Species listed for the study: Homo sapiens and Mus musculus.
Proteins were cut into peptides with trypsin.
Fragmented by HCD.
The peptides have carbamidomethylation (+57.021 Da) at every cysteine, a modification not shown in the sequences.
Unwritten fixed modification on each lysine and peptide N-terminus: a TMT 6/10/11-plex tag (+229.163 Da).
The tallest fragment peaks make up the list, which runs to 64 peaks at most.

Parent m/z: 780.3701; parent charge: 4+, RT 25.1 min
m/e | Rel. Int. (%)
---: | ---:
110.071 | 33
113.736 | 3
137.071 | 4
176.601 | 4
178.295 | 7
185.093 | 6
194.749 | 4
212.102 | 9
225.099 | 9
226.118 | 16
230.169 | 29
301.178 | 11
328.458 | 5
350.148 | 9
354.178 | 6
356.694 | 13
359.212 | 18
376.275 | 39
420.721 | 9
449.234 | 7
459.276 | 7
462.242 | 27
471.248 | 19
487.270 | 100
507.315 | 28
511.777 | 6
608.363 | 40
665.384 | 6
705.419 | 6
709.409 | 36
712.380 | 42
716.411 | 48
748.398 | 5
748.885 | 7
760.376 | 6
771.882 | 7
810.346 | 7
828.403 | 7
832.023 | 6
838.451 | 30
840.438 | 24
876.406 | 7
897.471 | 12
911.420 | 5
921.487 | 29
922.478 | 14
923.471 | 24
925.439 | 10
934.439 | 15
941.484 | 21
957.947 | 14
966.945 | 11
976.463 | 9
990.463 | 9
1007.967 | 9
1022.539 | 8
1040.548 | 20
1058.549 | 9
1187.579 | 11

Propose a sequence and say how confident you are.
EQPQQTVM[+15.9949]PDHSQSASHM[+15.9949]ETTMK
Estimated confidence: confident
Could also be: none close

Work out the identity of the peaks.
H immonium	110.071
internal HS	225.099
internal QP	226.118
whole tag	230.169
internal PDH	350.148
internal QPQ	354.178
b1	359.212
y1	376.275
a2	459.276
b2	487.270
y2	507.315
y3	608.363
y4	709.409
b4	712.380
y5	838.451
b5	840.438
b13^2	876.406
b14-17^2	911.420
y6-64	921.487
b6-18	923.471
b6	941.484
b7-18	1022.539
b7	1040.548
y7-64	1058.549
b8	1187.579

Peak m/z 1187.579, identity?
At m/z 1187.579: b8, corresponding to the first 8 residues (EQPQQTVM), charge 1+.

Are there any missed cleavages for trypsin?
It has none.

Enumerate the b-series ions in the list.
b1, b2, b4, b5, b6, b7, b8 and b13.